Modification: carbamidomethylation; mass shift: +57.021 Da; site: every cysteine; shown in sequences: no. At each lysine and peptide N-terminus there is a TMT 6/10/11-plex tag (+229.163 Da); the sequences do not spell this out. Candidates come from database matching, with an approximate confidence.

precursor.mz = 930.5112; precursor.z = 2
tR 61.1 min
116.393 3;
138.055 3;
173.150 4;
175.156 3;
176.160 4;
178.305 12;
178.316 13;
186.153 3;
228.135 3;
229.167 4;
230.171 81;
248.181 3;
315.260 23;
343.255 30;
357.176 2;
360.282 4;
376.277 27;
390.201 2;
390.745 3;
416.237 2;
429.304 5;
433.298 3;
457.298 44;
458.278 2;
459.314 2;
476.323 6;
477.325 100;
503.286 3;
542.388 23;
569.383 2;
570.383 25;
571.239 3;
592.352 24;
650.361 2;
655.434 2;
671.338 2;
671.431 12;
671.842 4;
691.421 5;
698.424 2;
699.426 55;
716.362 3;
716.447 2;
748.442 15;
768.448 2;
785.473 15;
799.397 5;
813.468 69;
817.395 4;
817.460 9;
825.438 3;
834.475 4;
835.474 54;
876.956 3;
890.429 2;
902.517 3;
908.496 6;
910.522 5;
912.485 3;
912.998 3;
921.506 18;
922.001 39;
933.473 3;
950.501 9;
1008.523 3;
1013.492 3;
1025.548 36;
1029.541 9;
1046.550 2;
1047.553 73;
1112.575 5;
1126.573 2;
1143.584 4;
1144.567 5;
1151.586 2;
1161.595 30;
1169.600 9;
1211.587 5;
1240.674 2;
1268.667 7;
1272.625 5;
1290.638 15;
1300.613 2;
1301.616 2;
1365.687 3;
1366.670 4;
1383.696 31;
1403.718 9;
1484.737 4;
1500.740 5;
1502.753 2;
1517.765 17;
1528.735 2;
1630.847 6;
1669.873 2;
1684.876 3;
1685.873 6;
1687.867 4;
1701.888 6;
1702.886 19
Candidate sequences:
#1 INLENPDSGVDTK, probability 99%
PTMs: only the fixed ones
Calculated mass: 1859.0042 Da
Error: +2.0 ppm
Observed mass: 1859.008 Da
Peptide ends: one end was not made by the enzyme
Residues whose order the peaks leave open: none
Peaks accounted for:
477.325: y(2)
230.171: tag ion
1047.553: y(8)
813.468: b(5)
699.426: b(4)
835.474: y(6)
457.298: b(2)
922.001: parent-NH3++
1025.548: b(7)
1383.696: b(11)
343.255: b(1)
1161.595: y(9)
376.277: y(1)
570.383: b(3)
592.352: y(3)
542.388: a(3)
315.260: a(1)
921.506: parent-H2O++
1517.765: y(12)
1290.638: y(10)
785.473: a(5)
748.442: y(5)
671.431: a(4)
1169.600: b(9)
950.501: y(7)
817.460: y(6)-H2O
1029.541: y(8)-H2O
1403.718: y(11)
1268.667: b(10)
910.522: b(6)
691.421: y(4)
1112.575: b(8)
1272.625: y(10)-H2O
429.304: a(2)
1500.740: y(12)-NH3
1144.567: y(9)-NH3
1366.670: b(11)-NH3
1484.737: b(12)
1143.584: y(9)-H2O
1365.687: b(11)-H2O
933.473: y(7)-NH3
228.135: NL internal
571.239: PDSGVD internal
1008.523: b(7)-NH3
459.314: y(2)-H2O
1151.586: b(9)-H2O
1240.674: a(10)
357.176: NLE internal

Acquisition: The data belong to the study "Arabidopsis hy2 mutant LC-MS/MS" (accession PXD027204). Sample from Arabidopsis thaliana. Enzymatic digestion was performed using trypsin. The peptide ions were fragmented by HCD; the mass spectrometer was Orbitrap Fusion Lumos.